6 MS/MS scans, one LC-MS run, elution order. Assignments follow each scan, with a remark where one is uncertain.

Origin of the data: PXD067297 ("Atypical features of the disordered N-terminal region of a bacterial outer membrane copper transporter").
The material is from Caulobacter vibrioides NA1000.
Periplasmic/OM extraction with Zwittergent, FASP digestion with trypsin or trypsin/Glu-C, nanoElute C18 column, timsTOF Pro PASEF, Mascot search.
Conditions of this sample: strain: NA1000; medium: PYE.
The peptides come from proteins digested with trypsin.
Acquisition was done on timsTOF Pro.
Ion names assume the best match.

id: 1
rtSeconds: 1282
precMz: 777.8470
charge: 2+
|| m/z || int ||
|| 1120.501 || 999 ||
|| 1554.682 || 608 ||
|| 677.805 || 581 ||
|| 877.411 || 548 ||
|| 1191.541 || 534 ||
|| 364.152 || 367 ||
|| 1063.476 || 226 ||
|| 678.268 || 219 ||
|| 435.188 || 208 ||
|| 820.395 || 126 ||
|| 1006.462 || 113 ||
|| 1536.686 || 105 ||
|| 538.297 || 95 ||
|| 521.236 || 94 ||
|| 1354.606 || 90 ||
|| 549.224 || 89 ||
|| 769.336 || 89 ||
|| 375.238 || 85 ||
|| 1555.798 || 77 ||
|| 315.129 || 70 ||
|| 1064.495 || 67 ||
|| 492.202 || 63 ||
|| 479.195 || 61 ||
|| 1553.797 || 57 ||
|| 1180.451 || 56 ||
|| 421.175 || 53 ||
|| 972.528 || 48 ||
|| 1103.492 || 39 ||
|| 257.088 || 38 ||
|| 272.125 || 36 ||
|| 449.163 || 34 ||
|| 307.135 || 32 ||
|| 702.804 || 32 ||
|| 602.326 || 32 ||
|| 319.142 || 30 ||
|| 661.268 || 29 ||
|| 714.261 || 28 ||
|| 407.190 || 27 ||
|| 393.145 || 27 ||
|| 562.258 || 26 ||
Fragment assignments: 375.238 y3 +SIR, 538.297 y4 +Y, 820.395 y7 +N(-nh3)AN, 877.411 y8 +G, 1006.462 y9 +E, 1063.476 y10 +G, 1120.501 y11 +G, 1191.541 y12 +A, 1354.606 y13 +Y, 677.805 y13 2+, 364.152 b3 +AEY, 435.188 b4 +A, 492.202 b5 +G, 549.224 b6 +G, 678.268 b7 +E, 1180.451 b12, 1103.492 y11-NH3, 407.190 a4, 521.236 a6, 769.336 precursor-NH3 2+, 1554.682 precursor, 315.129 int. AGGE, 421.175 int. EYAG
Possible peptides:
* AEYAGGEGN(-nh3)ANYSIR (prob. 0.35)
* AEYAGGEGNAN(-nh3)YSIR (prob. 0.35)
Precursor neutral mass: 1553.679 Da

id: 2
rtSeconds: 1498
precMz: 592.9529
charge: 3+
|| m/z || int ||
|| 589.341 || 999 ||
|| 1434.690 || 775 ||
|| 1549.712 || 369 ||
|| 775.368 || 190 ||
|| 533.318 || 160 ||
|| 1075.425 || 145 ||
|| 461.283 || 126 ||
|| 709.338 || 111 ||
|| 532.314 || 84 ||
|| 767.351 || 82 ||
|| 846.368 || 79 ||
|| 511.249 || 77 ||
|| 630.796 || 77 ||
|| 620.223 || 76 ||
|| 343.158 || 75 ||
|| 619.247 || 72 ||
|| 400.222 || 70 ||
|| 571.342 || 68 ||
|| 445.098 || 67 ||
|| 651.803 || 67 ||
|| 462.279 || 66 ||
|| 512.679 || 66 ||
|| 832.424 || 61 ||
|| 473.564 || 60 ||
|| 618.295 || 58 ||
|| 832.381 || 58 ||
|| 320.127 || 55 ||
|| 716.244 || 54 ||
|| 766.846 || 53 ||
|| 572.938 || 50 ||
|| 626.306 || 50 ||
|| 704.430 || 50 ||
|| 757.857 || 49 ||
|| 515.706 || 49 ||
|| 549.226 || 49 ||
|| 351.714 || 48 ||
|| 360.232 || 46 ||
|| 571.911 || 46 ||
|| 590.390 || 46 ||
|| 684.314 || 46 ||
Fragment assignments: 360.232 y2 +K(cam)R, 461.283 y3 +T, 532.314 y4 +A, 589.341 y5 +G, 351.714 y6 2+ +L, 1434.690 y13, 1549.712 y14 +D, 775.368 y14 2+, 832.381 y15 2+ +N, 343.158 b3 +LND, 846.368 b8, 1075.425 b10 +DN, 400.222 y7-NH3 2+, 709.338 y13-NH3 2+, 766.846 y14-NH3 2+, 767.351 y14-NH3 2+ M+1
Possible peptides:
* LNDPSGDFDNLGATK(cam)R (prob. 0.75)
Precursor neutral mass: 1775.837 Da

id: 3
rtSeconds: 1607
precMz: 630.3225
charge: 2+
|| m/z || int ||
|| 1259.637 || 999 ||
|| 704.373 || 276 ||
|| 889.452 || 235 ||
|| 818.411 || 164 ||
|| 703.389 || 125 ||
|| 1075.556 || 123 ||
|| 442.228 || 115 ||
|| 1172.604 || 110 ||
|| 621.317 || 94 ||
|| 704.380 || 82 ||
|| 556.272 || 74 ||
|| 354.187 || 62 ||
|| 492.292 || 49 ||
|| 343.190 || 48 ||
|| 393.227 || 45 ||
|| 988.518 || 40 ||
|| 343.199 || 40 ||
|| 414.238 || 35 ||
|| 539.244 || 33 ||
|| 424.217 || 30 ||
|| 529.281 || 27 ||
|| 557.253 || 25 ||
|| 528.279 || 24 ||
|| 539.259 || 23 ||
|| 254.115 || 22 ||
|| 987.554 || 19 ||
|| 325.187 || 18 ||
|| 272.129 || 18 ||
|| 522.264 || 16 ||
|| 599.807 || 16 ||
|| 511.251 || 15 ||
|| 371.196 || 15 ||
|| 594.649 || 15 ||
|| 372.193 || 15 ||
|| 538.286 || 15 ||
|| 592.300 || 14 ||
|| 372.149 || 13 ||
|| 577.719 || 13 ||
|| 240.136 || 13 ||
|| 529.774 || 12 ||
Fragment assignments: 393.227 y3 +AFR, 492.292 y4 +V, 704.373 y6 +PN(deam), 818.411 y7 +N, 889.452 y8 +A, 988.518 y9 +V, 1075.556 y10 +S, 538.286 y10 2+, 1172.604 y11 +P, 272.129 b3 +SPS, 371.196 b4 +V, 442.228 b5 +A, 556.272 b6 +N, 529.281 y10-H2O 2+, 529.774 y10-NH3 2+, 254.115 b3-H2O, 424.217 b5-H2O, 539.244 b6-NH3, 343.199 a4, 528.279 a6, 621.317 precursor-H2O 2+, 1259.637 precursor
Possible peptides:
* SPSVANPN(deam)VAFR (prob. 0.75)
* SPSVAN(deam)PNVAFR (prob. 0.25)
Protein match: Vitamin B12 receptor (CCNA_01826, A0A0H3C7I0)
Residues: 356-367
Taxon: Caulobacter vibrioides
Precursor neutral mass: 1258.630 Da

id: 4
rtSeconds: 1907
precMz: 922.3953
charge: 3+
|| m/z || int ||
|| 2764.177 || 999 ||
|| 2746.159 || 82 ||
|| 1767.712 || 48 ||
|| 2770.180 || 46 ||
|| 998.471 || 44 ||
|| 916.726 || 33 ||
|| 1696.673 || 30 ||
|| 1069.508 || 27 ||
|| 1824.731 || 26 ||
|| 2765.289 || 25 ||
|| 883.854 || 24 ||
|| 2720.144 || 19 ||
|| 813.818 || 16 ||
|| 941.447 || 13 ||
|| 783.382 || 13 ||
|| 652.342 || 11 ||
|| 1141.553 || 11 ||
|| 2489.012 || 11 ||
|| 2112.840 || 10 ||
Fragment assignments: 652.342 y5, 783.382 y6 +M, 941.447 y8 +GT, 998.471 y9 +G, 1069.508 y10 +A, 1696.673 b17, 1767.712 b18 +A, 1824.731 b19 +G, 916.726 precursor-NH3 3+
Possible peptides:
* VDVNQGTTDVDSP(ox)TAAAAGGTMNYVTR plus a calcium ion in place of two protons (+37.947 Da), site not determined (prob. 0.40)
Precursor neutral mass: 2764.164 Da

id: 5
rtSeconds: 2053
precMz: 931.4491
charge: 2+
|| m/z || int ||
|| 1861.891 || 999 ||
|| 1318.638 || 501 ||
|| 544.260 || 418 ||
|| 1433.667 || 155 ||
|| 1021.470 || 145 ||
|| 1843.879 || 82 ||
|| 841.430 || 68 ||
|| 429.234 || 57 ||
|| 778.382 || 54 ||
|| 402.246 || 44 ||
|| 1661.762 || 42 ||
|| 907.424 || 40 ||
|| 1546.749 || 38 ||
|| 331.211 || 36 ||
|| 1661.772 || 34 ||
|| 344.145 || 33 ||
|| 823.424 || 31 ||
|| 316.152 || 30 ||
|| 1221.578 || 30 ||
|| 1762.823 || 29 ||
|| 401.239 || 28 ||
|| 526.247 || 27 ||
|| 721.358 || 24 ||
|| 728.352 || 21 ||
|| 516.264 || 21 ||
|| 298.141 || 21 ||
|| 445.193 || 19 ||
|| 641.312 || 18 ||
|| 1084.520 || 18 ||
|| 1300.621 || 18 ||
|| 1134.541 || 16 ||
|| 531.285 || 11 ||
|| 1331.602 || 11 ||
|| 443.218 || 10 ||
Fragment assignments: 331.211 y3 +GVR, 402.246 y4 +A, 531.285 y5 +E, 721.358 y6 +W(kyn), 778.382 y7 +G, 907.424 y8 +E, 1021.470 y9 +N, 1134.541 y10 +I, 1221.578 y11 +S, 1318.638 y12 +P, 1433.667 y13 +D, 1546.749 y14 +L, 1661.772 y15 +D, 1762.823 y16 +T, 316.152 b3 +VTD, 429.234 b4 +L, 544.260 b5 +D, 641.312 b6 +P, 728.352 b7 +S, 841.430 b8 +I, 1084.520 b10 +NE, 1331.602 b12 +GW(kyn), 1300.621 y12-H2O, 298.141 b3-H2O, 526.247 b5-H2O, 823.424 b8-H2O, 401.239 a4, 516.264 a5, 1861.891 precursor, 344.145 int. DLD, 445.193 int. TDLD
Possible peptides:
* VTDLDPSINEGW(kyn)EAGVR (prob. 0.90)
Modifications: oxidation to kynurenine on W12
Protein match: TonB-dependent receptor (CCNA_01859, A0A0H3C8C8)
Residues: 474-490
Taxon: Caulobacter vibrioides
Precursor neutral mass: 1860.884 Da

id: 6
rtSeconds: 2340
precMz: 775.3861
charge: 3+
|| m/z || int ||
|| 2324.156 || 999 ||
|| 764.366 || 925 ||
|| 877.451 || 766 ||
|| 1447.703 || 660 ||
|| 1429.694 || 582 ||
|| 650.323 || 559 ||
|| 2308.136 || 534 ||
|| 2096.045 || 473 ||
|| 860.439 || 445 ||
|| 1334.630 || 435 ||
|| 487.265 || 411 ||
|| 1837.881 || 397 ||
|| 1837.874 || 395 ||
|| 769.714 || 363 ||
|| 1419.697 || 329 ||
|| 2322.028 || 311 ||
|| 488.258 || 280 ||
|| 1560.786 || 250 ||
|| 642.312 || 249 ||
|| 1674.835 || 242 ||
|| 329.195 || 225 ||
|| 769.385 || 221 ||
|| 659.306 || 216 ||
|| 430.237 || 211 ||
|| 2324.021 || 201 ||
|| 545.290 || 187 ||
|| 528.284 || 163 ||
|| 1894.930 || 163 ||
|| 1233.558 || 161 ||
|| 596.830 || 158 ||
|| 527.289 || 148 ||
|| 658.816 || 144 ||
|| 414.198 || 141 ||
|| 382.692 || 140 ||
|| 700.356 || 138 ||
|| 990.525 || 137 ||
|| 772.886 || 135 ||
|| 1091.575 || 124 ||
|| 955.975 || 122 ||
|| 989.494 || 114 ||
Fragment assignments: 329.195 y3 +PGR, 430.237 y4 +T, 487.265 y5 +G, 650.323 y6 +Y, 764.366 y7 +N, 382.692 y7 2+, 877.451 y8 +L, 990.525 y9 +I, 1091.575 y10 +T, 955.975 y16 2+, 2096.045 y18 +NA, 414.198 b4, 527.289 b5 +L, 642.312 b6 +D, 1233.558 b10, 1334.630 b11 +T, 1447.703 b12 +I, 1560.786 b13 +L, 1674.835 b14 +N, 1837.881 b15 +Y, 1894.930 b16 +G, 860.439 y8-NH3, 658.816 b11-H2O 2+, 659.306 b11-NH3 2+, 1429.694 b12-H2O, 989.494 b17-H2O 2+, 769.385 precursor-H2O 3+, 769.714 precursor-NH3 3+, 2324.156 precursor
Possible peptides:
* VENALDK(cam)DYQTILNYGTPGR (prob. 0.70)
Precursor neutral mass: 2323.136 Da